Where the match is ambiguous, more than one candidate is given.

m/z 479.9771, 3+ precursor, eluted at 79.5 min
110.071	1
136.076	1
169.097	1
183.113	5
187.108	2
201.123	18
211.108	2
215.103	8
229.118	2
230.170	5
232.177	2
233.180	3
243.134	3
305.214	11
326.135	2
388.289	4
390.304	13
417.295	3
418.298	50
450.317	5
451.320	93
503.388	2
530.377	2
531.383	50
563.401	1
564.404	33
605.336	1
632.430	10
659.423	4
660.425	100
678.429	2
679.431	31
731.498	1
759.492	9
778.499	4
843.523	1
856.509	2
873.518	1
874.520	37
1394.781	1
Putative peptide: [TMTpro]-ILEVDLK[TMTpro] (very strong, 99%)
Modified residues: a TMTpro tag on the N-terminus and a TMTpro tag on K7
Formula: C54[13C]14H118N10[15N]4O18
Monoisotopic mass: 1436.9100 Da
Matched intensity: 91%
Protein match: Serine and arginine rich splicing factor 4 (Srsf4, G3V798)
Position in protein: 28-34
Organism: Rattus norvegicus
Measured neutral mass: 1436.909 Da
Interpreted peaks: {"b3": 660.425, "y1": 451.320, "b1": 418.298, "b2": 531.383, "b5": 874.520, "y2": 564.404, "y3": 679.431, "EV-CO internal": 201.123, "a1": 390.304, "tag ion": 305.214, "a3": 632.430, "b4": 759.492, "VD internal": 215.103, "y4": 778.499, "LE internal": 243.134, "a2": 503.388, "EV-H2O internal": 211.108, "VD-CO internal": 187.108, "b5-H2O": 856.509, "EV internal": 229.118, "a4": 731.498}

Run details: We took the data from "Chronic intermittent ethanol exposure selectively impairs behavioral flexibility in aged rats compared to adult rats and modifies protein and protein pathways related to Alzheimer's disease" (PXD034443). The sample was taken from Rattus norvegicus. Digestion enzyme: trypsin. The measurements were made on Q Exactive HF.